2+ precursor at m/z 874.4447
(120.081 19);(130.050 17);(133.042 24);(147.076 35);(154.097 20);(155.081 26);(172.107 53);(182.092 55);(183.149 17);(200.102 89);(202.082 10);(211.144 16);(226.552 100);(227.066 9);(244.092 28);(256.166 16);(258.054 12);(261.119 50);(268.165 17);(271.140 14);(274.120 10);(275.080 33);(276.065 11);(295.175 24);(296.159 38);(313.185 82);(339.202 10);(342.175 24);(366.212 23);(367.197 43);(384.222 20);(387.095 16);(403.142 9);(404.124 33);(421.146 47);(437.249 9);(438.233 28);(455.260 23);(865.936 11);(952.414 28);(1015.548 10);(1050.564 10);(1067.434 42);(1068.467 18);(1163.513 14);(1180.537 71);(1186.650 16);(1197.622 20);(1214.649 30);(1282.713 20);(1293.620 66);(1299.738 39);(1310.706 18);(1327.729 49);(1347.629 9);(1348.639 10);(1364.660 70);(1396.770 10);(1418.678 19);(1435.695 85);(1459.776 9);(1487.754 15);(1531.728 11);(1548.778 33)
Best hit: QAIAALIDRDFIC[Carbamidomethyl]NQ
Chance of being right: 99%
Chemical formula: C75H122N22O24S
Theoretical neutral mass: 1746.8723 Da
Error: +1.5 ppm
Intensity explained: 74%
Cleavages seen: 9 of 14
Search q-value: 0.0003
What each peak is: 147.076 y1, 261.119 y2, 421.146 y3, 1180.537 y9, 1293.620 y10, 1364.660 y11, 1435.695 y12, 1548.778 y13, 200.102 b2, 313.185 b3, 384.222 b4, 455.260 b5, 1214.649 b11, 1327.729 b12, 1487.754 b13, 130.050 y1-NH3, 244.092 y2-NH3, 404.124 y3-NH3, 1163.513 y9-NH3, 1347.629 y11-NH3, 1418.678 y12-NH3, 182.092 b2-H2O, 295.175 b3-H2O, 296.159 b3-NH3, 366.212 b4-H2O, 367.197 b4-NH3, 437.249 b5-H2O, 438.233 b5-NH3, 1197.622 b11-NH3, 1310.706 b12-NH3, 172.107 a2, 1186.650 a11, 1299.738 a12, 1459.776 a13, 256.166 internal-AIA, 274.120 internal-IC[Carbamidomethyl], 275.080 internal-C[Carbamidomethyl]N, 120.081 F immonium, 133.042 C(cam) immonium, 1348.639 y11-NH3 M+1

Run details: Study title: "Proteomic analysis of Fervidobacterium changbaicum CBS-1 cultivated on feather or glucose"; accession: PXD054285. The analysed material came from Fervidobacterium changbaicum. The sample: strain: CBS-1; genome: CP026721. Protein digestion was performed with trypsin. Measured on Orbitrap Exploris 480.